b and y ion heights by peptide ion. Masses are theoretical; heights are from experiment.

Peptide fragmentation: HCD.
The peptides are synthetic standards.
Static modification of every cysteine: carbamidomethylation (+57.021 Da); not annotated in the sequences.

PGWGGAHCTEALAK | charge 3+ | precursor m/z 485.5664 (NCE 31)
147.1128	38	y1
155.0815	27	b2
218.1499	27	y2
331.2340	6	y3
332.1535	8	b7++
341.1608	5	b3
396.6996	2	y7++
402.2711	11	y4
412.1689	5	b8++
462.6927	3	b9++
465.2291	19	y8++
500.7477	4	y9++
526.2408	10	b6
527.2140	18	b10++
529.2584	11	y10++
531.3137	4	y5
557.7691	44	y11++
562.7325	33	b11++
619.2746	5	b12++
632.3614	13	y6
650.8088	36	y12++
663.2997	6	b7
679.3195	100	y13++
792.3920	19	y7
929.4509	8	y8
1114.5310	5	y11
1124.4578	7	b11

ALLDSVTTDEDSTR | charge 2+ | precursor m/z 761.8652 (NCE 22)
175.1190	2	y1
185.1284	23	b2
276.1666	2	y2
298.2125	12	b3
363.1987	5	y3
413.2395	16	b4
462.6989	1	y8++
478.2256	5	y4
500.2715	10	b5
512.2331	1	y9++
555.7491	2	y10++
599.3399	21	b6
607.2682	7	y5
613.2626	2	y11++
669.8046	41	y12++
700.3876	8	b7
722.2952	18	y6
726.3466	3	y13++
801.4352	2	b8
823.3428	31	y7
916.4622	2	b9
924.3905	100	y8
1023.4589	22	y9
1110.4910	26	y10
1160.5317	2	b11
1225.5178	35	y11
1247.5637	1	b12
1338.6019	13	y12
1348.6115	1	b13

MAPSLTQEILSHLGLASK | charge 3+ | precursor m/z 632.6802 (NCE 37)
147.1128	38	y1
203.0849	50	b2
234.1448	61	y2
305.1819	36	y3
363.2189	17	y7++
406.7349	10	y8++
418.2660	14	y4
463.2769	10	y9++
475.2875	71	y5
519.8190	8	y10++
584.3402	9	y11++
588.3715	65	y6
648.3695	13	y12++
698.8934	40	y13++
725.4304	55	y7
755.4354	12	y14++
798.9514	15	y15++
812.4625	100	y8
847.4778	15	y16++
925.5466	91	y9
1038.6306	47	y10
1167.6732	44	y11
1295.7318	18	y12
1396.7794	19	y13

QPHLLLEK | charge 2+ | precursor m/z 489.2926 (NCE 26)
147.1128	58	y1
226.1186	5	b2
276.1554	24	y2
376.7369	100	y6++
389.2395	19	y3
425.2633	10	y7++
502.3235	27	y4
615.4076	23	y5
752.4665	43	y6

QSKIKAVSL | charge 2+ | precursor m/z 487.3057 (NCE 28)
132.1019	52	y1
216.0979	6	b2
219.1339	100	y2
421.7584	27	b8++
423.2764	8	y8++
517.3344	16	y5
630.4185	20	y6
656.4090	5	b6
755.4774	13	b7
758.5134	21	y7
842.5094	12	b8
845.5455	11	y8

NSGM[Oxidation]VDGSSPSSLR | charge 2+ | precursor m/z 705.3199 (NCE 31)
175.1190	6	y1
202.0822	16	b2
259.1037	18	b3
288.2030	2	y2
375.2350	3	y3
406.1391	28	b4
462.2671	2	y4
502.7540	1	y10++
505.2075	5	b5
559.3198	31	y5
576.2717	2	y11++
604.7824	1	y12++
620.2344	2	b6
646.3519	23	y6
733.3839	12	y7
764.2880	1	b8
790.4053	60	y8
905.4323	100	y9
1004.5007	54	y10
1151.5361	5	y11
1208.5576	7	y12

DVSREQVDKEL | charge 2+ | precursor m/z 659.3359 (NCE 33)
132.1019	6	y1
215.1026	12	b2
261.1445	3	y2
302.1347	1	b3
358.1721	3	b6++
389.2395	15	y3
407.7063	1	b7++
458.2358	7	b4
504.2664	8	y4
529.2673	3	b9++
552.2882	2	y9++
587.2784	9	b5
593.7886	98	b10++
601.8224	5	y10++
715.3369	41	b6
814.4053	51	b7
929.4323	100	b8
1057.5272	25	b9
1103.5691	4	y9
1186.5698	1	b10

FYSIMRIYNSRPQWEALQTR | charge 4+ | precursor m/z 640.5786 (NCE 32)
175.1190	3	y1
276.1666	1	y2
311.1390	6	b2
398.1711	1	b3
399.7020	1	b6++
404.2252	1	y3
517.3093	1	y4
564.7935	1	y9++
588.3464	2	y5
640.0062	1	y15+++
642.8440	1	y10++
683.6864	6	y16+++
686.3600	1	y11++
717.3890	1	y6
721.3811	8	y17+++
743.3815	2	y12++
750.3918	100	y18+++
804.7462	26	y19+++
824.9131	2	y13++
828.9194	1	b13++
881.4552	1	y14++
903.4683	1	y7
911.4808	1	b7
1128.5796	1	y9

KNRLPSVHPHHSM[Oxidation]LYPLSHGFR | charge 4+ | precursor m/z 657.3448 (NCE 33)
175.1190	28	y1
302.1535	4	y5++
379.2088	11	y3
407.2219	35	y7++
464.2532	14	b12+++
466.7749	18	b8++
488.7536	7	y8++
513.2650	59	b13+++
516.2678	15	y4
550.9597	23	b14+++
583.8307	5	b10++
603.2997	47	y5
605.3141	13	b15+++
695.8762	7	b12++
716.3839	21	y6
769.3939	25	b13++
813.4366	100	y7
825.9359	19	b14++
907.4676	18	b15++
932.5425	18	b8
976.4999	8	y8

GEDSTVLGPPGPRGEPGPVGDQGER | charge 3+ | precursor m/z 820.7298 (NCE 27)
175.1190	9	y1
187.0713	6	b2
302.0983	5	b3
389.1303	3	b4
489.2416	15	y4
490.1780	3	b5
506.2463	8	y10++
589.2464	4	b6
702.3304	5	b7
725.8553	4	y14++
802.3892	5	b17++
802.8924	19	y16++
851.4188	58	y17++
856.4047	3	b9
879.9295	100	y18++
936.4716	60	y19++
986.0058	14	y20++
1011.4854	8	y10
1036.5297	5	y21++
1137.5591	5	y23++

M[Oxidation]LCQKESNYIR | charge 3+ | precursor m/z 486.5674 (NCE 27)
175.1190	9	y1
226.1368	1	y3++
261.1267	11	b2
288.2030	12	y2
326.6743	1	y5++
339.1591	1	b5++
391.1956	1	y6++
403.6804	3	b6++
421.1574	5	b3
447.1964	3	b7++
451.2664	21	y3
455.2431	11	y7++
519.2723	8	y8++
549.2159	2	b4
565.3093	16	y4
599.2877	100	y9++
652.3413	33	y5
655.8297	27	y10++
781.3839	17	y6
806.3535	2	b6
893.3856	1	b7
909.4789	8	y7
1037.5375	2	y8

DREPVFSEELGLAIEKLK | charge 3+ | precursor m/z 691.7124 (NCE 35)
147.1128	25	y1
201.0926	1	b3++
249.6190	3	b4++
260.1969	20	y2
272.1353	6	b2
299.1532	1	b5++
315.7129	2	y5++
351.2314	11	y6++
372.6874	10	b6++
388.2918	33	y3
401.1779	18	b3
407.7735	11	y7++
416.2034	15	b7++
436.2842	24	y8++
480.7247	11	b8++
492.8262	18	y9++
498.2307	10	b4
517.3344	38	y4
545.2460	19	b9++
557.3475	4	y10++
597.2991	87	b5
601.7880	4	b10++
630.2988	13	b11++
630.4185	47	y5
665.3848	5	y12++
686.8408	3	b12++
701.4556	78	y6
722.3594	2	b13++
738.9191	2	y13++
744.3675	60	b6
814.5397	24	y7
831.3995	25	b7
836.9796	1	y15++
871.5612	100	y8
901.5009	1	y16++
960.4421	44	b8
964.0122	2	b17++
984.6452	24	y9
1089.4847	64	b9
1113.6877	8	y10
1202.5688	4	b10
1242.7303	2	y11
1259.5902	16	b11
1329.7625	1	y12

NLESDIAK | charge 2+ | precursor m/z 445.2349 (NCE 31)
147.1128	48	y1
218.1499	29	y2
228.1343	26	b2
331.2340	23	y3
357.1768	11	b3
446.2609	12	y4
533.2930	55	y5
662.3356	100	y6
775.4196	32	y7